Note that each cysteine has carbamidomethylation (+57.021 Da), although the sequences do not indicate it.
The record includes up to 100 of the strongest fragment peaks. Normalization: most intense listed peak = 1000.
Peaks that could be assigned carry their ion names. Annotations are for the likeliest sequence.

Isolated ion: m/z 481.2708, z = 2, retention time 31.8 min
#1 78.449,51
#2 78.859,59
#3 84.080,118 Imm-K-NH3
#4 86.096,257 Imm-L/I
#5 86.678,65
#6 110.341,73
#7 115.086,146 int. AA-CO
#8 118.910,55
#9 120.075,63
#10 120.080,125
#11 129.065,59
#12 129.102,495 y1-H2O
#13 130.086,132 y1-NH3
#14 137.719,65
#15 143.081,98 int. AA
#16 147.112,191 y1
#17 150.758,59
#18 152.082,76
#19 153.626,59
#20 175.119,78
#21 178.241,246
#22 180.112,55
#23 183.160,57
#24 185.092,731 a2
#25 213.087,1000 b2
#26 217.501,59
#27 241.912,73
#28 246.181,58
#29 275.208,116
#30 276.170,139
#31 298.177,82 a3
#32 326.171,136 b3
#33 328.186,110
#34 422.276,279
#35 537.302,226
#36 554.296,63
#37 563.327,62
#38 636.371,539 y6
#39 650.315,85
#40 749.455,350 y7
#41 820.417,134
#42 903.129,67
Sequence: (pyro)-QTLAAYLAK
Confidence in the match: very likely, 90%
PTMs: cyclisation to pyroglutamate on the N-terminus; Formula: C45H72N10O13; Calculated monoisotopic mass: 960.5280 Da; Precursor mass error: -1.0 ppm; Intensity explained: 61%; Bond coverage: 3 of 8; Neutral mass: 960.527 Da; Residues whose order the peaks leave open: Q1-T2, A4-A8

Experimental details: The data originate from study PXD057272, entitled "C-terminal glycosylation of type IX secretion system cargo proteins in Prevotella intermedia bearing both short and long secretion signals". The analysed material came from Prevotella intermedia ATCC 25611 = DSM 20706. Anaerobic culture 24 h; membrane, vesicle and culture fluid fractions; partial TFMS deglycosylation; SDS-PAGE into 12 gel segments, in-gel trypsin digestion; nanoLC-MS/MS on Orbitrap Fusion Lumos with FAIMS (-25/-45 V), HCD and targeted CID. Experimental condition: strain: ATCC 25611; medium: brain-heart infusion and tryptic soy broth with hemin, vitamin K and cysteine; time: 24 h growth. Protein digestion was performed with trypsin. These spectra were measured on Orbitrap Fusion Lumos.